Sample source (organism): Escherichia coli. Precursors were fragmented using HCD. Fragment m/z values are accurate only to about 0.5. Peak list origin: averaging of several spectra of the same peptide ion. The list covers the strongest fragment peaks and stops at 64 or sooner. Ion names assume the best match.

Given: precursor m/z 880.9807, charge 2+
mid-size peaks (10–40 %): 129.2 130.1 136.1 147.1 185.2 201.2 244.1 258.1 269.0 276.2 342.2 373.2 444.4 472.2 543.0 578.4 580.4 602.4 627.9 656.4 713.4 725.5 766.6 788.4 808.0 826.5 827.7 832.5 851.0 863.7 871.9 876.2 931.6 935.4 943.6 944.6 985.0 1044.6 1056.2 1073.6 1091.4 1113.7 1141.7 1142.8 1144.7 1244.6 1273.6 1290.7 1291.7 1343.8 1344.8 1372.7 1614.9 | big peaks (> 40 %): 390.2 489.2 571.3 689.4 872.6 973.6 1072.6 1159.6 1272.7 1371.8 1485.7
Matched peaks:
- b11, 1272.7
- b9, 1072.6
- b12, 1371.8
- y3, 390.2
- y6, 689.4
- b10, 1159.6
- b8, 973.6
- b13, 1485.7
- y4, 489.2
- y2, 276.2
- b10++ or y10-H2O++, 580.4
- y3-NH3, 373.2
- b6, 713.4
- b9 iso1, 1073.6
- y1, 147.1
- b7, 826.5
- b10-H2O, 1141.7
- a9, 1044.6
- y4-NH3, 472.2
- prec-H2O++, 871.9
- y2-H2O, 258.1
- b14, 1614.9
- y5, 602.4
- b3, 342.2
- y8, 935.4
- y1-H2O, 129.2
- b14++, 808.0
- y7, 788.4
- b10-H2O iso1, 1142.8
- b11 iso1, 1273.6
- b12 iso1, 1372.7
Proposed peptide: ANRLEELFVSLVNEK (near certain, 99%)
Modifications: none | Theoretical neutral mass: 1759.9468 Da | Matched intensity: 62% | Protein match: Uncharacterized ABC transporter ATP-binding protein YadG (yadG, P36879) | Protein positions: 289-303 | Species: Escherichia coli | Order not fixed by the main ion series: A1-R3, L4-E6